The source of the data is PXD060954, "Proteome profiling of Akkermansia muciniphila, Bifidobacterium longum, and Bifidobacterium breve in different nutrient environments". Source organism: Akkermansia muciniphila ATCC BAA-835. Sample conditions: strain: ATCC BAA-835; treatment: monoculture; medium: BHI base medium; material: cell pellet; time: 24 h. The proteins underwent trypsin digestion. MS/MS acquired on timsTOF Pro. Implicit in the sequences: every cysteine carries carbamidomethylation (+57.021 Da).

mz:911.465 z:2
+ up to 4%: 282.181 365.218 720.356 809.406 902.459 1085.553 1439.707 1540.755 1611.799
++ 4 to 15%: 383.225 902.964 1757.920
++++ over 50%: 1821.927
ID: PIATPEQYITM(ox)LETAK
P(correct): 90%
Chemical formula: C81H132N18O27S; Theoretical neutral mass: 1820.9230 Da; Matched intensity: 96%; Bond coverage: 5 of 15; From protein: Fructose-bisphosphate aldolase (Amuc_0721, B2UQ23); Location: 2-17; Protein's organism: Akkermansia muciniphila; Neutral mass: 1820.915 Da; Order taken from the database: P1-I2, P5-Q7, Y8-I9, T10-K16
Ion assignments: 809.406 y7, 1085.553 y9, 1439.707 y12, 720.356 y12++, 1540.755 y13, 1611.799 y14, 282.181 b3, 383.225 b4, 365.218 b4-H2O, 902.459 prec-H2O++, 1821.927 prec, 902.964 prec-H2O++ isotope